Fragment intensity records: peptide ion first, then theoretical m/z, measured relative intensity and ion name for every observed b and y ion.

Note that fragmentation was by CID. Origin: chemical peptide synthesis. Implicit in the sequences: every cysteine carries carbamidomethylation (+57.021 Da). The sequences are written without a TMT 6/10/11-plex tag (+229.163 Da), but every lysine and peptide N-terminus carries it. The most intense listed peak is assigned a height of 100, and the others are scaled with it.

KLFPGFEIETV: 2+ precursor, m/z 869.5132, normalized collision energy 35
501.331=2 [b5²⁺], 574.865=4 [b6²⁺], 587.428=4 [b1], 639.387=54 [b7²⁺], 695.929=44 [b8²⁺], 700.512=6 [b2],
760.450=100 [b9²⁺], 810.974=48 [b10²⁺], 847.581=24 [b3], 891.446=9 [y8], 1001.655=1 [b5], 1038.514=3 [y9],
1148.723=3 [b6], 1277.766=6 [b7], 1390.850=4 [b8], 1519.892=2 [b9]

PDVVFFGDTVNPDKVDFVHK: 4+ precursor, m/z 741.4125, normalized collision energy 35
257.171=19 [y2²⁺], 306.705=5 [y3²⁺], 376.276=32 [y1], 380.239=14 [y4²⁺], 437.753=2 [y5²⁺], 442.250=9 [b2],
444.280=20 [y7³⁺], 487.287=3 [y6²⁺], 513.335=43 [y2], 514.973=24 [y9³⁺], 541.318=8 [b3], 552.987=36 [y10³⁺],
586.010=14 [y11³⁺], 612.403=12 [y3], 619.693=61 [y12³⁺], 640.387=29 [b4], 658.035=11 [y13³⁺], 665.916=20 [y7²⁺],
677.042=9 [y14³⁺], 723.429=37 [y8²⁺], 726.065=51 [y15³⁺], 759.471=12 [y4], 771.956=57 [y9²⁺], 775.088=8 [y16³⁺],
787.455=42 [b5], 808.111=6 [y17³⁺], 828.977=100 [y10²⁺], 841.133=16 [y18³⁺], 863.125=30 [b19³⁺], 874.498=9 [y5],
878.512=19 [y11²⁺], 879.476=8 [y19³⁺], 929.035=4 [y12²⁺], 934.524=18 [b6], 973.567=2 [y6], 986.549=7 [y13²⁺],
991.545=7 [b7], 995.538=4 [b14²⁺], 1015.060=13 [y14²⁺], 1045.072=11 [b15²⁺], 1088.594=7 [y15²⁺], 1102.586=29 [b16²⁺],
1106.572=18 [b8], 1162.128=5 [y16²⁺], 1176.120=10 [b17²⁺], 1207.620=6 [b9], 1225.654=19 [b18²⁺], 1306.688=6 [b10],
1420.731=4 [b11], 1632.811=2 [b13]

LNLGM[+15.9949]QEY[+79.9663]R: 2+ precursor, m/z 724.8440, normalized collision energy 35
338.129=8 [y4²⁺], 343.254=35 [b1], 418.149=100 [y2], 457.297=42 [b2], 547.191=5 [y3], 553.720=1 [y8²⁺],
570.381=49 [b3], 627.403=25 [b4], 675.250=83 [y4], 774.438=25 [b5], 822.285=7 [y5], 879.307=40 [y6],
902.497=17 [b6], 992.391=32 [y7], 1031.539=88 [b7], 1106.434=36 [y8], 1274.569=14 [b8]

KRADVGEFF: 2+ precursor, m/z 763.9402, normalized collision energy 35
313.155=3 [y2], 465.300=100 [b4²⁺], 514.834=8 [b5²⁺], 543.345=17 [b6²⁺], 587.428=6 [b1], 598.287=5 [y5],
607.867=69 [b7²⁺], 681.401=55 [b8²⁺], 713.314=1 [y6], 743.529=8 [b2], 814.566=1 [b3], 929.593=11 [b4],
940.452=4 [y8], 1028.662=1 [b5], 1085.683=2 [b6], 1214.726=5 [b7]

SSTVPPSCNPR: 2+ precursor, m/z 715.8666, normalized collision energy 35
272.172=3 [y2], 317.202=5 [b1], 386.215=2 [y3], 404.234=5 [b2], 414.195=1 [y7²⁺], 505.282=33 [b3],
546.245=1 [y4], 604.350=56 [b4], 633.277=3 [y5], 701.403=6 [b5], 730.330=5 [y6], 827.383=100 [y7],
885.488=2 [b7], 926.451=10 [y8], 1027.499=7 [y9], 1045.519=1 [b8], 1114.531=8 [y10], 1159.562=6 [b9],
1256.614=2 [b10]

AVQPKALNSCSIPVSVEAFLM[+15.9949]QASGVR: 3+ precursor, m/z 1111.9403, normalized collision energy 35
400.276=3 [b2], 489.278=2 [y5], 527.345=2 [b6²⁺], 528.334=5 [b3], 583.887=3 [b7²⁺], 617.337=3 [y6],
640.908=7 [b8²⁺], 684.424=3 [b9²⁺], 764.372=14 [y7], 803.917=5 [y15²⁺], 807.956=33 [b11²⁺], 864.498=100 [b12²⁺],
877.456=5 [y8], 913.024=3 [b13²⁺], 962.558=19 [b14²⁺], 982.645=2 [b5], 1006.074=7 [b15²⁺], 1024.524=5 [y9],
1053.682=3 [b6], 1055.608=5 [b16²⁺], 1084.527=14 [y20²⁺], 1095.562=7 [y10], 1120.130=5 [b17²⁺], 1155.648=12 [b18²⁺],
1166.766=2 [b7], 1224.604=10 [y11], 1229.182=9 [b19²⁺], 1280.809=3 [b8], 1285.724=5 [b20²⁺], 1323.673=7 [y12],
1359.242=5 [b21²⁺], 1367.841=2 [b9], 1403.743=10 [y24²⁺], 1410.705=10 [y13], 1423.271=3 [b22²⁺], 1458.790=3 [b23²⁺],
1467.773=3 [y25²⁺], 1502.306=3 [b24²⁺], 1509.773=2 [y14], 1517.307=2 [y26²⁺], 1580.351=10 [b26²⁺], 1606.826=53 [y15],
1614.904=2 [b11], 1719.910=2 [y16], 1727.988=17 [b12]

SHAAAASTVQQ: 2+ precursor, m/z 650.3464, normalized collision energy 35
275.135=14 [y2], 334.190=7 [b5²⁺], 369.708=15 [b6²⁺], 374.203=3 [y3], 413.224=5 [b7²⁺], 454.261=65 [b2],
463.748=9 [b8²⁺], 475.251=4 [y4], 513.282=10 [b9²⁺], 525.298=7 [b3], 562.283=9 [y5], 577.312=100 [b10²⁺],
596.335=13 [b4], 633.320=10 [y6], 667.372=19 [b5], 704.357=4 [y7], 738.410=34 [b6], 775.394=3 [y8],
825.442=14 [b7], 846.432=1 [y9], 926.489=10 [b8], 1025.558=56 [b9], 1153.616=13 [b10]

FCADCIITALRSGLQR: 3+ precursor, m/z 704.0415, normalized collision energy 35
303.178=2 [y2], 358.712=1 [y6²⁺], 377.239=10 [b1], 415.254=2 [y7²⁺], 416.262=2 [y3], 450.772=2 [y8²⁺],
473.283=7 [y4], 501.296=2 [y9²⁺], 537.269=16 [b2], 557.838=3 [y10²⁺], 560.315=24 [y5], 608.306=15 [b3],
614.380=14 [y11²⁺], 694.396=49 [y12²⁺], 716.416=2 [y6], 723.333=65 [b4], 751.909=4 [y13²⁺], 775.905=21 [b11²⁺],
787.428=13 [y14²⁺], 819.421=3 [b12²⁺], 829.500=3 [y7], 847.931=5 [b13²⁺], 867.443=44 [y15²⁺], 883.364=59 [b5],
900.537=2 [y8], 904.473=22 [b14²⁺], 968.503=100 [b15²⁺], 996.448=37 [b6], 1001.585=3 [y9], 1109.532=9 [b7],
1114.669=1 [y10], 1210.580=4 [b8], 1281.617=2 [b9], 1394.701=1 [b10]

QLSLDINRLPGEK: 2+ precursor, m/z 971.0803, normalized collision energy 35
358.229=18 [b1], 376.276=24 [y1], 471.313=14 [b2], 505.318=4 [y2], 558.345=12 [b3], 562.340=4 [y3],
578.356=27 [y8²⁺], 585.346=4 [b8²⁺], 635.869=4 [y9²⁺], 641.888=4 [b9²⁺], 659.393=73 [y4], 671.429=8 [b4],
690.414=2 [b10²⁺], 718.925=6 [b11²⁺], 735.927=4 [y11²⁺], 772.477=16 [y5], 783.446=31 [b12²⁺], 786.456=100 [b5],
792.470=16 [y12²⁺], 899.540=10 [b6], 928.578=10 [y6], 1013.583=8 [b7], 1042.621=12 [y7], 1155.705=96 [y8],
1169.684=24 [b8], 1270.732=14 [y9], 1282.768=39 [b9], 1379.821=4 [b10], 1383.816=8 [y10], 1436.842=4 [b11],
1470.848=22 [y11], 1565.885=29 [b12], 1583.932=27 [y12]

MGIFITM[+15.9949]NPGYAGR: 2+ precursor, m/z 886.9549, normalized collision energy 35
303.178=3 [y3], 361.211=24 [b1], 367.683=1 [y7²⁺], 418.232=43 [b2], 466.241=4 [y4], 491.724=2 [y9²⁺],
523.262=6 [y5], 531.316=84 [b3], 548.266=1 [y10²⁺], 620.315=43 [y6], 621.800=15 [y11²⁺], 678.385=76 [b4],
734.358=32 [y7], 791.469=100 [b5], 892.516=20 [b6], 982.441=41 [y9], 1039.552=14 [b7], 1095.525=28 [y10],
1153.595=34 [b8], 1242.594=50 [y11], 1250.647=6 [b9], 1307.669=4 [b10], 1355.678=6 [y12], 1412.699=25 [y13],
1470.732=7 [b11], 1541.769=3 [b12], 1598.791=9 [b13]